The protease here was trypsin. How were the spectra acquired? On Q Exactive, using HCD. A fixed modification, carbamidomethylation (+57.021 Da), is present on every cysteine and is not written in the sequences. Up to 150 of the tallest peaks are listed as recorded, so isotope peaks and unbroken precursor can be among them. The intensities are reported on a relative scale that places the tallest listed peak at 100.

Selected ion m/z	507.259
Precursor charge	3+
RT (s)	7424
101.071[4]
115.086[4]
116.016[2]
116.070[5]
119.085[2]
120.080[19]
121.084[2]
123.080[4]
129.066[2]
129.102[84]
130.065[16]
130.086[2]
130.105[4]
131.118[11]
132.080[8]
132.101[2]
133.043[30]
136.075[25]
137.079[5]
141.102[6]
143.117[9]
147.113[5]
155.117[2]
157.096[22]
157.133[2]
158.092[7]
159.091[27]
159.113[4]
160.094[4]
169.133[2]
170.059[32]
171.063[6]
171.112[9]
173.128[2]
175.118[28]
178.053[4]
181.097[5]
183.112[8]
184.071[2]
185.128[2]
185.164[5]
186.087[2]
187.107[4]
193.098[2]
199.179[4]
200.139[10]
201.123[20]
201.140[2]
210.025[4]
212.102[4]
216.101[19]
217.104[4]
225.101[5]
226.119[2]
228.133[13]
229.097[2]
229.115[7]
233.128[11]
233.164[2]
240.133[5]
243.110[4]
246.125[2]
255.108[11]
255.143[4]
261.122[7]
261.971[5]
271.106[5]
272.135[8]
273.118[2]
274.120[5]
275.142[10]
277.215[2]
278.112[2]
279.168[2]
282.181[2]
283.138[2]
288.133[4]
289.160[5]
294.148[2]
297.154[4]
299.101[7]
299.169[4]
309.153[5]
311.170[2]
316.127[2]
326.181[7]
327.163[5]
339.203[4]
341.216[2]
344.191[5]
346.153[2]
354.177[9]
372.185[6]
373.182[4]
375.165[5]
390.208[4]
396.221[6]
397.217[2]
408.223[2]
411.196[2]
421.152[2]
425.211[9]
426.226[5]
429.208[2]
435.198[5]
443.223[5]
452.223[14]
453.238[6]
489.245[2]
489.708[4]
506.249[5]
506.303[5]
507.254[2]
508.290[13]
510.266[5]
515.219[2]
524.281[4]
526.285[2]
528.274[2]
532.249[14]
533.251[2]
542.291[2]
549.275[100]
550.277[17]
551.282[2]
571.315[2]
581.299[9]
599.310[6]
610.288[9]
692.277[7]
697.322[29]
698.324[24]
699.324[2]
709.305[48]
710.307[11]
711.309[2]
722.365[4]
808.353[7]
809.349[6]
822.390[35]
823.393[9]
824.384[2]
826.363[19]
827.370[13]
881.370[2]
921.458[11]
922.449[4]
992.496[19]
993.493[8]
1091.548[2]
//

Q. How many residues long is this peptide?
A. 15 residues long.

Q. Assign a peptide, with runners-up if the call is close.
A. GVAGGSVAVLCPYNR (prob. 99%)

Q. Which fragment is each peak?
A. y4 (549.275), a2 (129.102), y5 (709.305), y6 (822.390), immonium C(cam) (133.043), y1 (175.118), immonium Y (136.075), b2 (157.096), y8 (992.496), y4 13C (550.277), y3 (452.223), y4-NH3 (532.249), b3 (228.133), internal PY-CO (233.128), y5 13C (710.307), y7 (921.458), a3 (200.139), y4^2 (275.142), y6 13C (823.393), internal VA-CO (143.117), b8-H2O (581.299), internal VA (171.112), y2-NH3 (272.135), y8 13C (993.493), y1-NH3 (158.092), y5-NH3 (692.277), internal PY (261.122), b8 (599.310), b7-H2O (510.266), internal LC (274.120), y2 (289.160), y3-NH3 (435.198), internal PYN (375.165), immonium Y 13C (137.079), internal SV-CO (159.113), a2 13C (130.105), internal SV (187.107), internal AG-CO (101.071), b6-H2O (411.196), a8 (571.315), internal AGG (186.087), internal AGGS (273.118), y5 13C2 (711.309), b6 (429.208), internal YN (278.112), internal LC-CO (246.125), b7 (528.274), internal AG (129.066), internal CPY (421.152), y4 13C2 (551.282), a3 13C (201.140), y4-NH3 13C (533.251)
Likely interfering peptide: WESGYNTR/2 at m/z 506.73, with b2 (316.127), y3 (390.208), y5 (610.288), y6 (697.322), y7 (826.363)